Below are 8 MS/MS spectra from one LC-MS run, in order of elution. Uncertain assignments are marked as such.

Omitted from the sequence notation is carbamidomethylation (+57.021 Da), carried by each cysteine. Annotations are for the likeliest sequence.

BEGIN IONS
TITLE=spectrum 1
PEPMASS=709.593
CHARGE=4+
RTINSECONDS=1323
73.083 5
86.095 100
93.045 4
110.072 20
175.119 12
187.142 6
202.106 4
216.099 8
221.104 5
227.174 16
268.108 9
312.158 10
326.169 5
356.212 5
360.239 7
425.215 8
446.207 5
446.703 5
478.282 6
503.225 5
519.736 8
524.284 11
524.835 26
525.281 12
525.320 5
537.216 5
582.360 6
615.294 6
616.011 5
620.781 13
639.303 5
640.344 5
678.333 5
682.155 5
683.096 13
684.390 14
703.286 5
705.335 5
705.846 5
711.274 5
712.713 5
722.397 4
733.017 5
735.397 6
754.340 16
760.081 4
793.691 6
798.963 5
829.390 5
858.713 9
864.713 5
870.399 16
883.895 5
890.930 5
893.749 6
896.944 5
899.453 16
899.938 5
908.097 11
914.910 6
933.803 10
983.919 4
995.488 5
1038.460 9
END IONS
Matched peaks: nothing assigned
Call: no peptide assigned

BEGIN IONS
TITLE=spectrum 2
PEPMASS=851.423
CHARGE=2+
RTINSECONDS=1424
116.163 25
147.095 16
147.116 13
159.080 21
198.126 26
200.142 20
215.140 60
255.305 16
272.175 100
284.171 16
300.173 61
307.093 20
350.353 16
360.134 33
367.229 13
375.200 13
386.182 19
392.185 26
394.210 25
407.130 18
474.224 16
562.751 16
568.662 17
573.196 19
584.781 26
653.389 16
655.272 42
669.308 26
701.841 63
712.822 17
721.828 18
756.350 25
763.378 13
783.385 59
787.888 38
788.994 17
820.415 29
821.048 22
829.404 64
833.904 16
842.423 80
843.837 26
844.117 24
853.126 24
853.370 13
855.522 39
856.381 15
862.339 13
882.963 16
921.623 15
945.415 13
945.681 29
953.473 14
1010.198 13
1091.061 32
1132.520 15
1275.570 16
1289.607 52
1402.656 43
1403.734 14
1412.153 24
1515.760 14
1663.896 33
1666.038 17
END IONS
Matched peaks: nothing assigned
Call: not identified

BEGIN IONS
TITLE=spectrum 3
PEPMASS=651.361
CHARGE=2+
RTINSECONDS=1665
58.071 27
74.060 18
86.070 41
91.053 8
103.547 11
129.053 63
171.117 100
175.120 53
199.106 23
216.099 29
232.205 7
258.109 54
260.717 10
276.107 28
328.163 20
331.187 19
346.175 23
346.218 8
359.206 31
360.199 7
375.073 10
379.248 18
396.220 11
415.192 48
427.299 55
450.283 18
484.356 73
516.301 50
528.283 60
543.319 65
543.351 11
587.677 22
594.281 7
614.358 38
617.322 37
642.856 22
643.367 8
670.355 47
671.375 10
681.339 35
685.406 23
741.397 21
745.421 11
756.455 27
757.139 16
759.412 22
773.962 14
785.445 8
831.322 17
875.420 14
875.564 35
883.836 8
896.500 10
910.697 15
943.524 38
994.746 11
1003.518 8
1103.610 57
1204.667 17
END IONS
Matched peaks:
175.120: y1
359.206: y3
543.319: y5
614.358: y6
685.406: y7
1103.610: y11
1204.667: y12
199.106: b2
346.175: b3
617.322: b6
759.412: b8
943.524: b10
328.163: b3-H2O
415.192: b4-H2O
528.283: b5-H2O
670.355: b7-H2O
741.397: b8-H2O
642.856: precursor-NH3^2+
74.060: imm. T
Call: PTFSLAAAALPSR (confidence 0.99)
Mods: none | Monoisotopic mass: 1300.7139 Da | Order not fixed by the main ion series: S4-A6, A9-L10, P11-S12

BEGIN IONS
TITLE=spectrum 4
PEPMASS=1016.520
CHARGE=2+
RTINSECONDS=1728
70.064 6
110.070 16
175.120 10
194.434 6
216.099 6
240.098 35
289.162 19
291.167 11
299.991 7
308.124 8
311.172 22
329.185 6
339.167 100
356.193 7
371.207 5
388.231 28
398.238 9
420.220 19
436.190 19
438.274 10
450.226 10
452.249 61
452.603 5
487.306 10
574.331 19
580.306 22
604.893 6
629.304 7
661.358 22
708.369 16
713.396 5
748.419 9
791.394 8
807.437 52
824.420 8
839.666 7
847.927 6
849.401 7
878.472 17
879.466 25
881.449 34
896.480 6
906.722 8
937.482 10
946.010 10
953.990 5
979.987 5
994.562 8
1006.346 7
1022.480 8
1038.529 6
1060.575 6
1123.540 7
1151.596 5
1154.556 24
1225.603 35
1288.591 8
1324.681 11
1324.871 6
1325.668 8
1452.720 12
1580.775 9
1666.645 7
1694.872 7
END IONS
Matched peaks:
175.120: y1
289.162: y2
388.231: y3
487.306: y4
574.331: y5
661.358: y6
824.420: y7
881.449: y8
1154.556: y10
1225.603: y11
1324.681: y12
1452.720: y13
1580.775: y14
240.098: b2
339.167: b3
452.249: b4
580.306: b5
708.369: b6
807.437: b7
878.472: b8
1151.596: b10
371.207: y3-NH3
311.172: a3
308.124: int. GYS
356.193: int. QQV
438.274: int. PVLQ
70.064: imm. P
Call: [Formyl]-NPVLQQVACLGYSSVVNR (confidence 0.90)
Mods: formylation on the N-terminus | Monoisotopic mass: 2031.0208 Da | Order not fixed by the main ion series: N1-P2, C9-L10

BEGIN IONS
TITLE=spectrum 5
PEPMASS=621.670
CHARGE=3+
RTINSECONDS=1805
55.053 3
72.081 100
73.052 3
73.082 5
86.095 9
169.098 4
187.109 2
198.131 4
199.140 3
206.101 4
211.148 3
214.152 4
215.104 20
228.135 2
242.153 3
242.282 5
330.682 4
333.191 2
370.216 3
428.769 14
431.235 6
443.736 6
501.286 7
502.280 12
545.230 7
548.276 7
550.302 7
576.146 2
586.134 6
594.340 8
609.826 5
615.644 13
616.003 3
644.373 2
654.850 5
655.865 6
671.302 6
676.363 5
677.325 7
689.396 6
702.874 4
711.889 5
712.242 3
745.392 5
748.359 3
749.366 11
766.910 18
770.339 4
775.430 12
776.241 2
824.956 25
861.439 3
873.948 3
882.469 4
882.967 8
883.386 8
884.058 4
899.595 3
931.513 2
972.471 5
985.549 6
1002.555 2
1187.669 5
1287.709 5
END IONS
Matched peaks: nothing assigned
Call: none found

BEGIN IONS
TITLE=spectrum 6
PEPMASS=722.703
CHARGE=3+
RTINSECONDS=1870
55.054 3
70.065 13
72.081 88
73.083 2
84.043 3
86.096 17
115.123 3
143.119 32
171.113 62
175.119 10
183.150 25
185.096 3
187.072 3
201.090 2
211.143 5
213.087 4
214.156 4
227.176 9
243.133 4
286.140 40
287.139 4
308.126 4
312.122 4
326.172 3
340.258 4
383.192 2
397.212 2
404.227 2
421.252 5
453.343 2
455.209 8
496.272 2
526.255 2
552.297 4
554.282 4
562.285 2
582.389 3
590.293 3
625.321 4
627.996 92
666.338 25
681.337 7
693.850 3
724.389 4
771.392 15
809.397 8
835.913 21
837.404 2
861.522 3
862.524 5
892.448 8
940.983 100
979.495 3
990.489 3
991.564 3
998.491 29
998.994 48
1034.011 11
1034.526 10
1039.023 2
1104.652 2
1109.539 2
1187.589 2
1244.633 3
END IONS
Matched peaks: nothing assigned
Call: unidentified

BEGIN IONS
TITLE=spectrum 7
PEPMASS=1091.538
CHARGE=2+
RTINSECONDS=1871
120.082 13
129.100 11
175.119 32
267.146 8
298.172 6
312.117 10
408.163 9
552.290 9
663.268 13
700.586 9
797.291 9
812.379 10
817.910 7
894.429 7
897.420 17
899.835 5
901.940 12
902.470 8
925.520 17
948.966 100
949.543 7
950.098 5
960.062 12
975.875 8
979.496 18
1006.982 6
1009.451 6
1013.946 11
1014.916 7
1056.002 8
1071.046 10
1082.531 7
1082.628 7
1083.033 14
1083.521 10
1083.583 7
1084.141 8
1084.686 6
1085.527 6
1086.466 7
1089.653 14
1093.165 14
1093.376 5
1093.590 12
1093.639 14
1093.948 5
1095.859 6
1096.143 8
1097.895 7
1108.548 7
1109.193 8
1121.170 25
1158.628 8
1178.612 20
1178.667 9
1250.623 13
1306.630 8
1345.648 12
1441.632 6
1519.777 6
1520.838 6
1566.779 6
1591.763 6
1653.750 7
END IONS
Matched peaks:
175.119: y1
552.290: y4
979.496: y8
1108.548: y9
1250.623: y11
1519.777: y14
663.268: b6
1082.531: precursor-H2O^2+
1083.033: precursor-NH3^2+
120.082: imm. F
Call: VADPIEVGIAAEGLQEMFVR with a potassium ion in place of a proton (+37.956 Da); the site is not settled (confidence 0.40) or anything else (confidence 0.60)

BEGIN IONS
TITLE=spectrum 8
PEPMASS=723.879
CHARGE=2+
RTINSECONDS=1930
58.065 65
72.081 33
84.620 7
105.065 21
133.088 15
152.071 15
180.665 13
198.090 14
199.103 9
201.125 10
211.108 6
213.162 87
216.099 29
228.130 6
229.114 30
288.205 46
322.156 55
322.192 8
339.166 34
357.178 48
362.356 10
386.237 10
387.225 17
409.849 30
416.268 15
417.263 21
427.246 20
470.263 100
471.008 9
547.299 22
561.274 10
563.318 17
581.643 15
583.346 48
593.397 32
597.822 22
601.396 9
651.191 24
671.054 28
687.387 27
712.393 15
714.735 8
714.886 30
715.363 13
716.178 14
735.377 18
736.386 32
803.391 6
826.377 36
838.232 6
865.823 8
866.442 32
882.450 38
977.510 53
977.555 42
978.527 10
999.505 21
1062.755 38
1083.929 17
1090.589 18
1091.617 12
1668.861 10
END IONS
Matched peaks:
288.205: y2
416.268: y3
547.299: y4
735.377: y6
977.510: y8
1090.589: y9
229.114: b2
357.178: b3
470.263: b4
583.346: b5
712.393: b6
211.108: b2-H2O
339.166: b3-H2O
882.450: b8-H2O
201.125: a2
714.886: precursor-H2O^2+
715.363: precursor-NH3^2+
Call: [Formyl]-LSQLLESTMQIR (confidence 0.90)
Mods: formylation on the N-terminus | Monoisotopic mass: 1445.7548 Da | Order not fixed by the main ion series: L1-S2, S7-T8, I11-R12

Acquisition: For digestion, trypsin was used. Fragmentation by CID.